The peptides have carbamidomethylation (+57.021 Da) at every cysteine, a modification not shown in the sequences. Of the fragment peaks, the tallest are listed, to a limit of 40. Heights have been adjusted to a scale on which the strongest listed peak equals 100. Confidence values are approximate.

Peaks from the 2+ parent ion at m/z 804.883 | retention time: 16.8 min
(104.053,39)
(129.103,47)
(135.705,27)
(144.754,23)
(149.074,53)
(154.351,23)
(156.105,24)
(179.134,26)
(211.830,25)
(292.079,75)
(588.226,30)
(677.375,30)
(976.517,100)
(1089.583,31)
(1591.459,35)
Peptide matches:
#1 MCNNLGIERPNYK | fairly high
Mods: only the fixed ones
Calculated monoisotopic mass: 1607.7548 Da
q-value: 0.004
Protein: Tubulin alpha chain (H312_02570, A0A059EZ94)
Residues: 220-232
Protein's organism: Anncaliia algerae
Observed mass: 1607.751 Da
Ion assignments: 677.375: y5 | 976.517: y8 | 292.079: b2 | 129.103: y1-H2O | 104.053: immonium M

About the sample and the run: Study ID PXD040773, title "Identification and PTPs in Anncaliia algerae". The sample is from Anncaliia algerae. The study sought new polar tube proteins of the microsporidian Anncaliia algerae. Polar tubes were purified from germinated spores, and their proteins were extracted in three ways (total extract, SDS extract, and sequential SDS then DTT extract) and identified by LC-MS/MS. Peptides were generated by digestion with trypsin. The mass spectrometer used was Q Exactive HF, with HCD as the fragmentation method.